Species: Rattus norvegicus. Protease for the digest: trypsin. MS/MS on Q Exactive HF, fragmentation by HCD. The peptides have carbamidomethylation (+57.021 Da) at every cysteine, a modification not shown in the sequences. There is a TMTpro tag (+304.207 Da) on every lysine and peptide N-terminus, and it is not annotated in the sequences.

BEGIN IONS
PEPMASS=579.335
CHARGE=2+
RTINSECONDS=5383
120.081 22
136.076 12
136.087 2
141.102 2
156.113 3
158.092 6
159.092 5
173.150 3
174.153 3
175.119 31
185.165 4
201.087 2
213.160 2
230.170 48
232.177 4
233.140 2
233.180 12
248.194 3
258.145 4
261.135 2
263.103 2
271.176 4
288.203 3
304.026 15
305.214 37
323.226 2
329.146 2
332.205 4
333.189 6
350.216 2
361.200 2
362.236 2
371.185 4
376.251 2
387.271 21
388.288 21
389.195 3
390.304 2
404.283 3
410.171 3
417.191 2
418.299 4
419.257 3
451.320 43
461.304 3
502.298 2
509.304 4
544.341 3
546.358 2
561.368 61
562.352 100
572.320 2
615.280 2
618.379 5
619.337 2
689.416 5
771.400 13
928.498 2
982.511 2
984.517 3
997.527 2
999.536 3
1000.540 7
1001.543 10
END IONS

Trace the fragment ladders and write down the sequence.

The precursor has m/z 579.335 and charge 2+, which gives a neutral mass of 1156.655 Da.

From the C-terminus, the y series, with water plus one proton (19.018) as its origin:
y1 175.119: +156.101 = R
y2 288.203: +113.084 = L/I
y3 387.271: +99.068 = V
y4 502.298: +115.027 = D
The last y ion falls 655.36 short of MH+, which corresponds to a gap, not read here

b ladder from the N-terminus, baseline proton = 1.007:
b1 362.236: +361.229 = G with the terminal +304.21
b2 509.304: +147.068 = F
b4 771.400: +262.096 = a mass that would fit D + F, or M + M
Remainder from the last b ion to MH+ minus water: 368.25 = a gap, not read here

The complement of y 502.298 lies 147.07 from b 509.304: F

We match the spectrum to GFFDVLR, calculated mass 1156.657 Da. Telling L from I takes more than these masses.

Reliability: confident, 99%
Labelled peaks:
175.119  y1
288.203  y2
387.271  y3
502.298  y4
362.236  b1
509.304  b2
771.400  b4
158.092  y1-NH3
271.176  y2-NH3
120.081  imm. F
305.214  tag ion